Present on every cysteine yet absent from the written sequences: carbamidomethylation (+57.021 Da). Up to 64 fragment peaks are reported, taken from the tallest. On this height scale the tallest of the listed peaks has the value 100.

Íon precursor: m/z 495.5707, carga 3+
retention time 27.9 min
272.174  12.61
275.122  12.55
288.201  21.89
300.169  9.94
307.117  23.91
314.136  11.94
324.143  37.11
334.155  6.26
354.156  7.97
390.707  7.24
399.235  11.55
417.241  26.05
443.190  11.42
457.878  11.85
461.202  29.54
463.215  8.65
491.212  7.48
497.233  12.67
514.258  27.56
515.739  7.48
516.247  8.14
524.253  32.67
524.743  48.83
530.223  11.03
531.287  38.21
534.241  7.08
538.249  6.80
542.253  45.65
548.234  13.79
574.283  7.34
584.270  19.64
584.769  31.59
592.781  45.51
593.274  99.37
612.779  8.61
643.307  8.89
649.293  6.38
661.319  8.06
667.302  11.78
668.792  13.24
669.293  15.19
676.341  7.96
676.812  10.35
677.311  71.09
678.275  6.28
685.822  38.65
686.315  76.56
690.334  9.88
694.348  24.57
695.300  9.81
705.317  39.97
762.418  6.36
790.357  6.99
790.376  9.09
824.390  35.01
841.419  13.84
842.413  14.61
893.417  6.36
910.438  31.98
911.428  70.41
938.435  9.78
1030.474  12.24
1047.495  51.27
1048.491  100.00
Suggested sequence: unknown

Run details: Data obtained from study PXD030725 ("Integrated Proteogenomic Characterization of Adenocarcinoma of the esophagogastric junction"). Source species: Homo sapiens. Sample details: material: esophagogastric junction tissue. The digest was prepared with trypsin. The peptides were measured on autoflex.